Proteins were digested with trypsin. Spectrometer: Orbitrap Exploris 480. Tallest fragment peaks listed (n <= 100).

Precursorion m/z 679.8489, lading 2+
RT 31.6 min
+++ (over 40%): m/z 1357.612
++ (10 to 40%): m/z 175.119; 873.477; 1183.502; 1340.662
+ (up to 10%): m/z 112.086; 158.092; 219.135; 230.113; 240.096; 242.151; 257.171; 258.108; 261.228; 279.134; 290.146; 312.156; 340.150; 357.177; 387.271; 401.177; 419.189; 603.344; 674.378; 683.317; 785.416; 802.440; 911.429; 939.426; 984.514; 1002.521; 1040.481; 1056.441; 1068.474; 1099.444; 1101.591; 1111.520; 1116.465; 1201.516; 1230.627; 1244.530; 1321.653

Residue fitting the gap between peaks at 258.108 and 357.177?
Delta = 99.069; match: valine (V) (residue mass 99.068).

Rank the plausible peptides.
QEVEAQATDVLR (0.99)

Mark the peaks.
112.086 is imm. R-NH3 | 158.092 is y1-NH3+ | 175.119 is y1+ | 230.113 is a2+ | 240.096 is b2-H2O+ | 258.108 is b2+ | 340.150 is b3-NH3+ | 357.177 is b3+ | 387.271 is y3+ | 603.344 is y5+ | 674.378 is y6+ | 785.416 is y7-NH3+ | 802.440 is y7+ | 873.477 is y8+ | 984.514 is y9-H2O+ | 1002.521 is y9+ | 1101.591 is y10+ | 1230.627 is y11+

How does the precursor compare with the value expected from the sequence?
Expected m/z 679.8492; deviation -0.4 ppm.

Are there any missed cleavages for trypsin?
None were missed.